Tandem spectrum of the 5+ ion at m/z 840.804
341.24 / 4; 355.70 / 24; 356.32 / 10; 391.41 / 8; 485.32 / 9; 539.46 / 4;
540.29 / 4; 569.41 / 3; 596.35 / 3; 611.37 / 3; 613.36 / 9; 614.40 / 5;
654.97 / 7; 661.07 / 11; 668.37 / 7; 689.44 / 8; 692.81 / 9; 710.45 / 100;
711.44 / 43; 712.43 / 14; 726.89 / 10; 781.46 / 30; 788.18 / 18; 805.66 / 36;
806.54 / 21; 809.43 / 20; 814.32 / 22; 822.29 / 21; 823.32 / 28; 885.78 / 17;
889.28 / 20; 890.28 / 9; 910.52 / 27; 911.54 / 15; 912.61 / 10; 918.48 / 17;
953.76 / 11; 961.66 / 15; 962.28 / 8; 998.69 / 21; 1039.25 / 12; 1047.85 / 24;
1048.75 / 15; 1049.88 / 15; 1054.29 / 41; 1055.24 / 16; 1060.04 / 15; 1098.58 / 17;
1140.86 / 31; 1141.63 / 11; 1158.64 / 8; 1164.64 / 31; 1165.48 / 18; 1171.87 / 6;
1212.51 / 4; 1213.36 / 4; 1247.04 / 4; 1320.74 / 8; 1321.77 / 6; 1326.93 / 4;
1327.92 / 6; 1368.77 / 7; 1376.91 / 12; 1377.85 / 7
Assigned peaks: 485.32 [y3 +FYR] | 613.36 [y4 +Q] | 710.45 [y5 +P] | 355.70 [y5^2] | 781.46 [y6 +A] | 391.41 [y6^2] | 910.52 [y7 +E] | 1320.74 [y11] | 889.28 [y15^2] | 1054.29 [y18^2 +SNE] | 1247.04 [y22^2] | 1047.85 [b19^2] | 1212.51 [b22^2 +SNE] | 1376.91 [b25^2 +NDV] | 918.48 [b25^3] | 1060.04 [b29^3] | 1140.86 [b31^3 +IE] | 1164.64 [b32^3 +A] | 596.35 [y4-17] | 661.07 [y11^2 or b18^3] | 953.76 [y16^2 or y25^3] | 711.44 [y5 iso1] | 911.54 [y7 iso1] | 1321.77 [y11 iso1]
Proposed sequence: N(deam)PFNKPNIETGENHN(deam)GQSISNENDVKPISIEAPQFYR
ID confidence: 15%
Competing matches: NPFN(deam)KPNIETGENHN(deam)GQSISNENDVKPISIEAPQFYR (10%); NPFNKPN(deam)IETGENHN(deam)GQSISNENDVKPISIEAPQFYR (10%)

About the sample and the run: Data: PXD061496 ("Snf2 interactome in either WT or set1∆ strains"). The analysed material came from Saccharomyces cerevisiae. Sample conditions: material: Snf2-GFP affinity purification; extract: GFP nanobody pull-down, in-gel trypsin digest. Digestion: trypsin. Instrument of acquisition: Orbitrap Fusion. Fragment m/z values are accurate only to about 0.5.